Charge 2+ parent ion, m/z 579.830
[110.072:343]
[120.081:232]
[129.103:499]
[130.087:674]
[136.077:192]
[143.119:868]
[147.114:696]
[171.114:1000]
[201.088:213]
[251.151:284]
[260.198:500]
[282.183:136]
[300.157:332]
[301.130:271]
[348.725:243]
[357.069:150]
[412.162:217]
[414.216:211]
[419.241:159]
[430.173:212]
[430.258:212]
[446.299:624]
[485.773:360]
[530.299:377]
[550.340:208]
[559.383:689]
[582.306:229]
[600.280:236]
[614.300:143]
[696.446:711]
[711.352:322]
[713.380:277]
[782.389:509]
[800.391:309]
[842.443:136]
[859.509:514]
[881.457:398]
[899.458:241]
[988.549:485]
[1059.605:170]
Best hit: VAEYHLSVIK 0.99
Modifications: none
Chemical formula: C54H87N13O15
Calculated mass: 1157.6445 Da
Cleavages seen: 9 of 9
Protein match: Synaptotagmin-12 (SYT12, Q8IV01)
Order not shown by the fragments: none
Interpreted peaks: 147.114 = y1, 260.198 = y2, 446.299 = y4, 559.383 = y5, 696.446 = y6, 348.725 = y6(2+), 859.509 = y7, 430.258 = y7(2+), 988.549 = y8, 530.299 = y9(2+), 171.114 = b2, 300.157 = b3, 600.280 = b5, 800.391 = b7, 899.458 = b8, 129.103 = y1-H2O, 130.087 = y1-NH3, 485.773 = y8-H2O(2+), 782.389 = b7-H2O, 881.457 = b8-H2O, 143.119 = a2, 201.088 = internal-AE, 251.151 = internal-HL, 301.130 = internal-YH, 412.162 = internal-EYH-H2O, 414.216 = internal-YHL, 430.173 = internal-EYH, 110.072 = immonium H, 136.077 = immonium Y

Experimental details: The sample was sourced from Homo sapiens. Frag. method: HCD.